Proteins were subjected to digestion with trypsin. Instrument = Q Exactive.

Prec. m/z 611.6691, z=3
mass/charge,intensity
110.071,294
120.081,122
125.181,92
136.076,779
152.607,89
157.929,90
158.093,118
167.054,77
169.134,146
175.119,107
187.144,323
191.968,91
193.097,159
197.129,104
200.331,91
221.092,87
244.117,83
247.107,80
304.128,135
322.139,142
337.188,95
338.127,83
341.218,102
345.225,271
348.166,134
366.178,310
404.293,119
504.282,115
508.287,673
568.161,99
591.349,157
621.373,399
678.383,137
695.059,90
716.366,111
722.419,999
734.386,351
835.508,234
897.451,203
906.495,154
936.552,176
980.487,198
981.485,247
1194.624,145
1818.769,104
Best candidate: DLHPGTLYTLTLYGLR 99%
Modified residues: none | Theoretical neutral mass: 1831.9832 Da | Bond coverage: 9 of 15 | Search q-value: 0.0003 | Measured neutral mass: 1831.985 Da | Residues the ladder does not order: D1-H3, P4-L7, G14-L15
Assigned peaks:
mz,ion
110.07,imm. H
136.08,imm. Y
158.09,y1-NH3+
175.12,y1+
193.10,internal-YG-CO
221.09,internal-YG
345.23,y3+
348.17,b3-H2O+
366.18,b3+
508.29,y4+
621.37,y5+
716.37,b7-H2O+
722.42,y6+
734.39,b7+
835.51,y7+
897.45,b8+
936.55,y8+
980.49,b9-H2O+
1194.62,b11-H2O+